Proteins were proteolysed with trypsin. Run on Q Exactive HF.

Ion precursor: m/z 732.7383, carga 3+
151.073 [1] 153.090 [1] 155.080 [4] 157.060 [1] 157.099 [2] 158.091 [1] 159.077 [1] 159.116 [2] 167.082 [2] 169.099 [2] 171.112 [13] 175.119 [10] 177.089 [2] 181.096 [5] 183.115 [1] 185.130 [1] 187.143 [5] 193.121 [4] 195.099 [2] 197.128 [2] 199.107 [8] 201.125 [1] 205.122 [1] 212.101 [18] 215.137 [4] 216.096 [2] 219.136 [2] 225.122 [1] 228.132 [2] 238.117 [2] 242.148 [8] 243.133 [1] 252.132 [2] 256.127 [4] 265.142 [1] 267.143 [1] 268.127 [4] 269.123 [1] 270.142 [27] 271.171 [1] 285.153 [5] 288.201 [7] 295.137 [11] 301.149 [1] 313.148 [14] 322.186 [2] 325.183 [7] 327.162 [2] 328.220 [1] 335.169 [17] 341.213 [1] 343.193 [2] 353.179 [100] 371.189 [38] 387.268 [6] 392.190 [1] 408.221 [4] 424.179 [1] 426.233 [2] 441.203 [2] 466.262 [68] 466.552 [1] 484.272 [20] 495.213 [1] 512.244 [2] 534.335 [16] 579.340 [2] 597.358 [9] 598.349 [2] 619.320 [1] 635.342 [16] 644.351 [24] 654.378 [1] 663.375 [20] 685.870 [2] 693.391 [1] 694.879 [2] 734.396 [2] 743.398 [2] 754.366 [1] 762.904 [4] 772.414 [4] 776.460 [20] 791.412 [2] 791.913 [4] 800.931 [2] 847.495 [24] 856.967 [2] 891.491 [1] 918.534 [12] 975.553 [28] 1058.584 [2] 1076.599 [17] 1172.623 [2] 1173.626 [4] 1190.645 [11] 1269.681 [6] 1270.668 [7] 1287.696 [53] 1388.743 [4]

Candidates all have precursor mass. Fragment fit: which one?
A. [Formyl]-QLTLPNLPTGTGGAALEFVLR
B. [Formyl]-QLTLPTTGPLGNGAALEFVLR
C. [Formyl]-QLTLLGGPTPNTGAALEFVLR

Answer: C, [Formyl]-QLTLLGGPTPNTGAALEFVLR. Looking at matched b and y ions, we get 17 for A, 14 for B and 23 for C.

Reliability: 90%
Assigned peaks:
  175.119 y1+
  288.201 y2+
  387.268 y3+
  534.335 y4+
  663.375 y5+
  776.460 y6+
  847.495 y7+
  918.534 y8+
  975.553 y9+
  1076.599 y10+
  1190.645 y11+
  1287.696 y12+
  644.351 y12++
  1388.743 y13+
  694.879 y13++
  743.398 y14++
  856.967 y17++
  157.060 b1+
  270.142 b2+
  371.189 b3+
  484.272 b4+
  597.358 b5+
  654.378 b6+
  158.091 y1-NH3+
  271.171 y2-NH3+
  1058.584 y10-H2O+
  1172.623 y11-H2O+
  1173.626 y11-NH3+
  1269.681 y12-H2O+
  1270.668 y12-NH3+
  635.342 y12-H2O++
  685.870 y13-H2O++
  734.396 y14-H2O++
  762.904 y15-H2O++
  791.412 y16-H2O++
  791.913 y16-NH3++
  252.132 b2-H2O+
  353.179 b3-H2O+
  466.262 b4-H2O+
  579.340 b5-H2O+
  693.391 b7-H2O+
  891.491 b9-H2O+
  242.148 a2+
  343.193 a3+
  155.080 GP internal
  159.077 TG internal
  171.112 LG internal
  181.096 PT-H2O internal
  187.143 LT-CO internal
  197.128 LT-H2O internal
  199.107 PT internal
  212.101 PN internal
  215.137 LT internal
  216.096 NT internal
  225.122 LE-H2O internal
  228.132 LGG internal
  238.117 GPT-H2O internal
  243.133 LE internal
  256.127 GPT internal
  295.137 TPN-H2O internal
  301.149 TGAA internal
  313.148 TPN internal
  325.183 LGGP internal
  328.220 LTL internal
  341.213 LLGG internal
  441.203 PNTGA internal
  512.244 PNTGAA internal